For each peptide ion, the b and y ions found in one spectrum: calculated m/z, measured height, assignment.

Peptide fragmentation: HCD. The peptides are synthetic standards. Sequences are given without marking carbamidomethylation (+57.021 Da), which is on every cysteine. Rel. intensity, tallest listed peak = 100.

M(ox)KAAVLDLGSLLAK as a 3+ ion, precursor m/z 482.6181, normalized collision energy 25
218.150 (I=6) (y2)
259.144 (I=1) (b5++)
266.179 (I=1) (y5++)
276.138 (I=2) (b2)
294.689 (I=1) (y6++)
315.686 (I=3) (b6++)
331.234 (I=6) (y3)
347.175 (I=1) (b3)
351.231 (I=11) (y7++)
373.199 (I=21) (b7++)
408.745 (I=1) (y8++)
418.212 (I=6) (b4)
429.741 (I=2) (b8++)
444.318 (I=4) (y4)
458.252 (I=1) (b9++)
465.287 (I=2) (y9++)
501.768 (I=1) (b10++)
517.280 (I=49) (b5)
531.350 (I=14) (y5)
558.310 (I=1) (b11++)
588.372 (I=100) (y6)
614.852 (I=1) (b12++)
630.364 (I=11) (b6)
649.906 (I=1) (y13++)
701.456 (I=24) (y7)
745.391 (I=55) (b7)
816.483 (I=32) (y8)
858.475 (I=1) (b8)
915.497 (I=1) (b9)
929.567 (I=2) (y9)
1002.529 (I=1) (b10)
1115.613 (I=1) (b11)

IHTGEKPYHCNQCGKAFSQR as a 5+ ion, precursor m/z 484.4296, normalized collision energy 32
175.119 (I=15) (y1)
251.150 (I=78) (b2)
303.178 (I=16) (y2)
352.198 (I=12) (b3)
368.709 (I=5) (y6++)
390.210 (I=81) (y3)
397.219 (I=14) (y7++)
399.193 (I=7) (y10+++)
409.219 (I=6) (b4)
446.540 (I=8) (b11+++)
477.235 (I=35) (y8++)
498.223 (I=33) (y12+++)
532.270 (I=20) (b9++)
537.278 (I=83) (y4)
538.262 (I=36) (b5)
541.264 (I=9) (y9++)
552.577 (I=8) (y13+++)
584.928 (I=65) (y14+++)
598.285 (I=17) (y10++)
604.275 (I=6) (b15+++)
608.315 (I=100) (y5)
627.626 (I=11) (y15+++)
627.954 (I=12) (b16+++)
669.306 (I=7) (b11++)
678.301 (I=41) (y11++)
689.648 (I=11) (y17+++)
723.330 (I=13) (y18+++)
736.410 (I=9) (y6)
746.830 (I=31) (y12++)
793.432 (I=20) (y7)
828.362 (I=7) (y13++)
876.888 (I=14) (y14++)
953.462 (I=9) (y8)

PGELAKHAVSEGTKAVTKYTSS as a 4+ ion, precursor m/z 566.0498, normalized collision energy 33
106.050 (I=74) (y1)
155.081 (I=59) (b2)
193.082 (I=45) (y2)
284.124 (I=82) (b3)
294.130 (I=25) (y3)
367.203 (I=27) (b7++)
393.206 (I=21) (y7++)
397.208 (I=49) (b4)
402.722 (I=62) (b8++)
452.256 (I=49) (b9++)
468.245 (I=37) (b5)
469.253 (I=20) (b14+++)
492.772 (I=29) (y9++)
492.932 (I=18) (b15+++)
495.772 (I=17) (b10++)
510.267 (I=15) (y15+++)
525.954 (I=17) (b16+++)
555.953 (I=63) (y16+++)
559.637 (I=25) (b17+++)
560.293 (I=59) (b11++)
571.806 (I=26) (y11++)
585.288 (I=23) (y5)
588.804 (I=61) (b12++)
596.340 (I=37) (b6)
602.335 (I=19) (b18+++)
622.330 (I=22) (y18+++)
639.328 (I=79) (b13++)
656.690 (I=15) (b19+++)
660.025 (I=17) (y19+++)
679.844 (I=42) (y13++)
686.336 (I=74) (y6)
690.372 (I=22) (b20+++)
703.375 (I=55) (b14++)
719.383 (I=23) (b21+++)
722.046 (I=100) (y21+++)
729.378 (I=32) (y14++)
738.894 (I=21) (b15++)
764.896 (I=60) (y15++)
785.404 (I=43) (y7)
804.436 (I=21) (b8)
833.426 (I=28) (y16++)
856.441 (I=58) (y8)

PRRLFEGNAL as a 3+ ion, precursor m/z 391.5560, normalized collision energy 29
132.102 (I=26) (y1)
203.139 (I=4) (y2)
205.635 (I=1) (b3++)
254.161 (I=1) (b2)
262.177 (I=1) (b4++)
335.711 (I=3) (b5++)
400.232 (I=10) (b6++)
410.262 (I=1) (b3)
428.743 (I=16) (b7++)
485.764 (I=100) (b8++)
521.283 (I=20) (b9++)
523.346 (I=1) (b4)
856.479 (I=1) (b7)
970.522 (I=1) (b8)

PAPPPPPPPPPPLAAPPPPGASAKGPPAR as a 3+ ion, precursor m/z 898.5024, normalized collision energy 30
169.097 (I=3) (b2)
175.119 (I=1) (y1)
266.150 (I=2) (b3)
363.203 (I=3) (b4)
460.255 (I=2) (b5)
497.283 (I=1) (y5)
504.783 (I=3) (y11++)
553.309 (I=27) (y12++)
557.308 (I=2) (b6)
601.836 (I=23) (y13++)
650.362 (I=100) (y14++)
654.361 (I=2) (b7)
685.881 (I=3) (y15++)
696.415 (I=1) (y7)
751.414 (I=1) (b8)
923.520 (I=2) (y20++)
945.519 (I=1) (b10)
972.047 (I=2) (y21++)
1008.559 (I=3) (y11)
1020.573 (I=4) (y22++)
1069.099 (I=2) (y23++)
1105.611 (I=12) (y12)
1202.664 (I=19) (y13)
1299.717 (I=23) (y14)
1370.754 (I=1) (y15)
1394.783 (I=2) (b15)
1441.791 (I=1) (y16)

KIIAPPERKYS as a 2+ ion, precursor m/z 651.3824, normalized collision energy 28
242.186 (I=12) (b2)
355.270 (I=15) (b3)
426.307 (I=35) (b4)
438.732 (I=18) (y7++)
474.251 (I=4) (y8++)
517.329 (I=3) (b9++)
530.793 (I=19) (y9++)
587.335 (I=14) (y10++)
779.405 (I=6) (y6)
876.457 (I=100) (y7)
947.495 (I=40) (y8)
1060.579 (I=43) (y9)
1173.663 (I=10) (y10)

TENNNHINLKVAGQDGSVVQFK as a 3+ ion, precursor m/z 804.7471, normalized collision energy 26
147.113 (I=51) (y1)
294.181 (I=42) (y2)
422.240 (I=29) (y3)
639.333 (I=49) (b11++)
674.852 (I=57) (b12++)
710.285 (I=27) (b6)
764.430 (I=19) (y7)
767.392 (I=23) (b14++)
823.369 (I=34) (b7)
824.906 (I=50) (b15++)
879.457 (I=40) (y8)
920.507 (I=36) (y17++)
937.412 (I=18) (b8)
946.466 (I=19) (b18++)
996.001 (I=48) (b19++)
1050.496 (I=54) (b9)
1060.030 (I=49) (b20++)
1064.537 (I=100) (y10)
1091.572 (I=30) (y20++)
1133.564 (I=21) (b21++)
1135.574 (I=83) (y11)
1234.643 (I=31) (y12)
1792.857 (I=21) (b17)

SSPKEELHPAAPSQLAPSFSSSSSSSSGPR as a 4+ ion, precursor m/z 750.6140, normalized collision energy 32
175.071 (I=8) (b2)
175.119 (I=1) (y1)
252.132 (I=1) (y5++)
272.172 (I=4) (y2)
329.193 (I=8) (y3)
383.196 (I=1) (b11+++)
400.219 (I=2) (b4)
416.225 (I=9) (y4)
444.558 (I=5) (b13+++)
454.727 (I=4) (b8++)
503.254 (I=13) (b9++)
503.257 (I=13) (y5)
524.939 (I=3) (b15+++)
529.262 (I=2) (b5)
538.772 (I=4) (b10++)
548.618 (I=3) (b16+++)
574.291 (I=28) (b11++)
580.969 (I=1) (b17+++)
586.763 (I=2) (y12++)
590.289 (I=22) (y6)
622.817 (I=3) (b12++)
666.333 (I=19) (b13++)
677.321 (I=34) (y7)
678.805 (I=55) (y14++)
688.013 (I=1) (b20+++)
714.323 (I=5) (y15++)
730.362 (I=100) (b14++)
764.353 (I=44) (y8)
771.388 (I=3) (b7)
786.904 (I=40) (b15++)
822.423 (I=65) (b16++)
824.398 (I=1) (y25+++)
851.385 (I=42) (y9)
908.447 (I=20) (b8)
914.465 (I=4) (b18++)
938.417 (I=41) (y10)
962.456 (I=1) (y20++)
988.000 (I=2) (b19++)
1025.449 (I=48) (y11)
1031.516 (I=1) (b20++)
1076.537 (I=4) (b10)
1147.574 (I=14) (b11)
1172.518 (I=16) (y12)
1244.627 (I=1) (b12)
1259.550 (I=14) (y13)
1356.603 (I=49) (y14)
1459.718 (I=1) (b14)
1643.839 (I=2) (b16)

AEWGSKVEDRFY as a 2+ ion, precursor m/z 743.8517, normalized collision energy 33
182.081 (I=3) (y1)
201.087 (I=18) (b2)
329.150 (I=4) (y2)
387.166 (I=6) (b3)
444.188 (I=14) (b4)
478.745 (I=8) (y7++)
485.251 (I=32) (y3)
522.261 (I=8) (y8++)
531.220 (I=6) (b5)
550.772 (I=24) (y9++)
579.781 (I=7) (b10++)
600.278 (I=30) (y4)
643.812 (I=100) (y10++)
653.315 (I=4) (b11++)
659.315 (I=3) (b6)
708.333 (I=12) (y11++)
729.320 (I=54) (y5)
758.383 (I=7) (b7)
828.389 (I=81) (y6)
887.426 (I=2) (b8)
956.484 (I=31) (y7)
1002.453 (I=3) (b9)
1043.516 (I=38) (y8)
1100.537 (I=89) (y9)
1158.554 (I=1) (b10)
1286.616 (I=28) (y10)
1415.659 (I=1) (y11)